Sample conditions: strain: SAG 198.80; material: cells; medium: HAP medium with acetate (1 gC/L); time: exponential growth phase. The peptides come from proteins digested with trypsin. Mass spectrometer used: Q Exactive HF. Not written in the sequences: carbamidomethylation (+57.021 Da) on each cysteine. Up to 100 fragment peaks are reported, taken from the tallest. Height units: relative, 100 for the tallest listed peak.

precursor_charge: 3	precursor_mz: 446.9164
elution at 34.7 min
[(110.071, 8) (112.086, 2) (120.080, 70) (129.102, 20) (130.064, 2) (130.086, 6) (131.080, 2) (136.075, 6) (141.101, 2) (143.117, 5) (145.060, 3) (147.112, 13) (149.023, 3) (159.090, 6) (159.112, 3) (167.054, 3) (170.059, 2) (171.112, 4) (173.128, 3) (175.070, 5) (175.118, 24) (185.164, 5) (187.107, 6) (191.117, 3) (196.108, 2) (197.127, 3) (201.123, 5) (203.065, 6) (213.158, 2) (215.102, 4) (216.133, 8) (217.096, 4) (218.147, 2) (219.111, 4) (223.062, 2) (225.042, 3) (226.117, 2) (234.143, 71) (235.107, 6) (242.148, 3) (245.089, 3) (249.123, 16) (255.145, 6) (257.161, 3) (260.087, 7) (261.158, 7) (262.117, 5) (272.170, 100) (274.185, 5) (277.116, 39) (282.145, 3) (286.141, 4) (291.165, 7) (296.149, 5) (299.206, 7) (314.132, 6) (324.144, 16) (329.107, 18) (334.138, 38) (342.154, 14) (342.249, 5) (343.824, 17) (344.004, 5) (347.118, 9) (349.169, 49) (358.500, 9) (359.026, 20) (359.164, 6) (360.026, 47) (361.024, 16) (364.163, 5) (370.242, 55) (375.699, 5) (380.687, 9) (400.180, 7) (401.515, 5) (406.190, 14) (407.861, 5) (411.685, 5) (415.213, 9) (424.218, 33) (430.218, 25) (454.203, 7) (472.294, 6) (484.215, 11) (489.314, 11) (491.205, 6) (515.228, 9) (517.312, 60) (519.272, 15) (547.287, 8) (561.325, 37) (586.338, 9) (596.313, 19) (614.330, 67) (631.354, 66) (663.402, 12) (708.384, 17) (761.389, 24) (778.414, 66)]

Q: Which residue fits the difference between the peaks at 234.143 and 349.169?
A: That is a gap of 115.026, so it matches aspartate (D) (residue mass 115.027).

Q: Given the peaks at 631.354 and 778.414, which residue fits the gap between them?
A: Observed 147.060, residue mass 147.068, matched to phenylalanine (F).

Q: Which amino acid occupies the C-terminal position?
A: The residue is lysine (K).

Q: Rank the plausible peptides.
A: KGIAFNFIVDSK (99%)

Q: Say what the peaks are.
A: 234.143 y2 | 120.080 imm(F) | 614.330 b6-NH3 | 631.354 b6 | 778.414 b7 | 517.312 b5 | 370.242 b4 | 349.169 y3 | 561.325 y5 | 761.389 b7-NH3 | 129.102 y1-H2O | 708.384 y6 | 147.112 y1 | 489.314 a5 | 415.213 int(IVDS) | 216.133 y2-H2O | 261.158 int(FI) | 299.206 b3 | 203.065 int(DS) | 130.086 y1-NH3 | 187.107 int(VD-CO) | 262.117 int(FN) | 143.117 int(GI-CO) | 342.249 a4 | 185.164 int(IV-CO) | 175.070 int(DS-CO) | 215.102 int(VD) | 171.112 int(GI) | 219.111 int(AF) | 191.117 int(AF-CO) | 242.148 int(GIA) | 213.158 int(IV) | 141.101 b3-H2O^2

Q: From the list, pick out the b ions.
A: b3, b4, b5, b6 and b7.

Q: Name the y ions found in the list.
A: y1, y2, y3, y5 and y6.

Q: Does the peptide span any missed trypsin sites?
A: Missed cleavage count: 1; located after K1.

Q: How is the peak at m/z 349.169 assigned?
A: What appears at m/z 349.169 is y3, namely the last 3 residues (DSK), charge 1+.